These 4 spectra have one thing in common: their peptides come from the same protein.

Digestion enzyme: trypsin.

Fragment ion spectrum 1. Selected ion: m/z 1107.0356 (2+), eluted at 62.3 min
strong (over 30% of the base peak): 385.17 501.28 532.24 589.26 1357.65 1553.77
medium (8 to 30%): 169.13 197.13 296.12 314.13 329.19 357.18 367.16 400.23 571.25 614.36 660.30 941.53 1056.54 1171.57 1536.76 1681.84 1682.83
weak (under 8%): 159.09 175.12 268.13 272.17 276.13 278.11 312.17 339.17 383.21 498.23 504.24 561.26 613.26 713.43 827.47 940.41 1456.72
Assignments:
175.12	y1+
272.17	y2+
329.19	y3+
400.23	y4+
501.28	y5+
614.36	y6+
713.43	y7+
827.47	y8+
1056.54	y10+
1171.57	y11+
1357.65	y12+
1456.72	y13+
1553.77	y14+
1681.84	y16+
314.13	b3+
385.17	b4+
532.24	b5+
589.26	b6+
660.30	b7+
312.17	y3-NH3+
383.21	y4-NH3+
1536.76	y14-NH3+
296.12	b3-H2O+
367.16	b4-H2O+
571.25	b6-H2O+
357.18	a4+
504.24	a5+
561.26	a6+
169.13	int PV-CO
197.13	int PV
276.13	int AFG
498.23	int PVWD
613.26	int PVWDD
159.09	imm(W)
1682.83	y16+ M+1
Sequences that fit: {"(-17.03)-QTTAFGAPVWDDNNVITAGPR": "almost certain"}

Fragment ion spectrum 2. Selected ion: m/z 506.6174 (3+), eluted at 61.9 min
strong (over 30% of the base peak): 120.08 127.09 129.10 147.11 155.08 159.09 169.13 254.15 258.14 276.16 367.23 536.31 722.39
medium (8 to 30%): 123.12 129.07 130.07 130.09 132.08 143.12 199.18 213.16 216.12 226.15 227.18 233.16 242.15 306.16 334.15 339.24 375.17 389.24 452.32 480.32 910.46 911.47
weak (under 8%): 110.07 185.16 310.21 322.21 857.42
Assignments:
147.11	y1+
276.16	y2+
389.24	y3+
536.31	y4+
722.39	y5+
910.46	y7+
155.08	b2+
254.15	b3+
367.23	b4+
480.32	b5+
129.10	y1-H2O+
130.09	y1-NH3+
258.14	y2-H2O+
130.07	y2-NH3++
127.09	a2+
226.15	a3+
339.24	a4+
452.32	a5+
185.16	int VL-CO
199.18	int LL-CO
213.16	int VL
227.18	int LL
242.15	int LQ
306.16	int WF-CO
310.21	int PVL
334.15	int WF
375.17	int STW
120.08	imm(F)
159.09	imm(W)
911.47	y7+ M+1
Sequences that fit: {"GPVLLQSTWFLEK": "almost certain"}

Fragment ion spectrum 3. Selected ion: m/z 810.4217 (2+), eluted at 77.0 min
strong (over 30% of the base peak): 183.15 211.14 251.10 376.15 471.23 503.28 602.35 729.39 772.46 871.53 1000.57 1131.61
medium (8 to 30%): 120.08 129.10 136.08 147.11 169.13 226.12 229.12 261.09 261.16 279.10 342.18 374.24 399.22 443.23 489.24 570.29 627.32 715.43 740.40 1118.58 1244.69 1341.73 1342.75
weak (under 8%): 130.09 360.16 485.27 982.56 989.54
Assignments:
147.11	y1+
261.16	y2+
374.24	y3+
503.28	y4+
602.35	y5+
715.43	y6+
772.46	y7+
871.53	y8+
1000.57	y9+
1131.61	y10+
1244.69	y11+
279.10	b2+
376.15	b3+
489.24	b4+
129.10	y1-H2O+
130.09	y1-NH3+
485.27	y4-H2O+
982.56	y9-H2O+
471.23	b4-H2O+
251.10	a2+
183.15	int PL-CO
211.14	int PL
229.12	int EV
261.09	int ME
342.18	int PLM
360.16	int MEV
399.22	int EVGI
570.29	int PLMEV
627.32	int PLMEVG
136.08	imm(Y)
Sequences that fit: {"DYPLMEVGIVELNK": "almost certain"}

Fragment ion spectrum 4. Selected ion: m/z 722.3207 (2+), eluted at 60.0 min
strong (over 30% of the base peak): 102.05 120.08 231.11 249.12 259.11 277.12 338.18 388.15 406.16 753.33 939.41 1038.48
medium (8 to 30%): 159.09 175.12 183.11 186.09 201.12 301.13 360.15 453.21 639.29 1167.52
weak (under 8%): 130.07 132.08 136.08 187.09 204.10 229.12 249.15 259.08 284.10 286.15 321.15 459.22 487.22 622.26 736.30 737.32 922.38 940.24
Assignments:
175.12	y1+
338.18	y2+
453.21	y3+
639.29	y4+
753.33	y5+
939.41	y6+
1038.48	y7+
1167.52	y8+
277.12	b2+
406.16	b3+
321.15	y2-NH3+
622.26	y4-NH3+
922.38	y6-NH3+
259.11	b2-H2O+
388.15	b3-H2O+
487.22	b4-H2O+
102.05	a1+
249.12	a2+
201.12	int EV-CO
229.12	int EV
286.15	int VW
301.13	int WN
120.08	imm(F)
136.08	imm(Y)
159.09	imm(W)
Sequences that fit: {"EFEVWNWDYR": "almost certain"}

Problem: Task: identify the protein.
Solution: Catalase (katA, P77872, Helicobacter pylori).

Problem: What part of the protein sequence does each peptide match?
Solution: QTTAFGAPVWDDNNVITAGPR (8-28), GPVLLQSTWFLEK (29-41), DYPLMEVGIVELNK (288-301), EFEVWNWDYR (410-419).

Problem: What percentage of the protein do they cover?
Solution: They cover 58 of 505 residues (11%).